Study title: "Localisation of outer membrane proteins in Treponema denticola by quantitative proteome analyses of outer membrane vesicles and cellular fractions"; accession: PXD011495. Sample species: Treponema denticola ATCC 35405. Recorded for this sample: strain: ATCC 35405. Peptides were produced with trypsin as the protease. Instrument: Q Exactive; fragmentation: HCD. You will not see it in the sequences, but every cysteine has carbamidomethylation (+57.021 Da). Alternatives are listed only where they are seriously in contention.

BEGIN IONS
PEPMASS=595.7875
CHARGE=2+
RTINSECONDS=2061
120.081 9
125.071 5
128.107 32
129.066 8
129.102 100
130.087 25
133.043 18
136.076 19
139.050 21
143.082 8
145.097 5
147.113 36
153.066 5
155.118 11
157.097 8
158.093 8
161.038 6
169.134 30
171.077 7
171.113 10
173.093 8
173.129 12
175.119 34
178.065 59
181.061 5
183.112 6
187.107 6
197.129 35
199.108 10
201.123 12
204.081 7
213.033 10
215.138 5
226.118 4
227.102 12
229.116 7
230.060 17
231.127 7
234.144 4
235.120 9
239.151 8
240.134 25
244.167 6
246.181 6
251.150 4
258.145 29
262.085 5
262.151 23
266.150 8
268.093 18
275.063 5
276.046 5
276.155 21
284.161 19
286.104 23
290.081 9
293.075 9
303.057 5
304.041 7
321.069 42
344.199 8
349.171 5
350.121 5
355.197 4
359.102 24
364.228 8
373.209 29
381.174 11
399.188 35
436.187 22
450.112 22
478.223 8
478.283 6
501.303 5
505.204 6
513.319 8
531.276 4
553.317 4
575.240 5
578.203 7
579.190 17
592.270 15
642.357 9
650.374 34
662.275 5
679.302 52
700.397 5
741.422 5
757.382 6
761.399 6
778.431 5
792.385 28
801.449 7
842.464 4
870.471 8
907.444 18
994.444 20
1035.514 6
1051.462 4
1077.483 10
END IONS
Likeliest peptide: [+26.0157]-LGSDLSNSESR (strong)
Calculated monoisotopic mass: 1189.5575 Da
Protein's organism: Treponema denticola
Residues whose order the peaks leave open: S8-E9
Identified fragments:
* 158.093 = y1-NH3
* 169.134 = a2
* 175.119 = y1
* 197.129 = b2
* 262.151 = y2
* 266.150 = b3-H2O
* 284.161 = b3
* 381.174 = b4-H2O
* 399.188 = b4
* 478.223 = y4
* 575.240 = y5-NH3
* 592.270 = y5
* 662.275 = y6-NH3
* 679.302 = y6
* 792.385 = y7
* 994.444 = y9
* 1051.462 = y10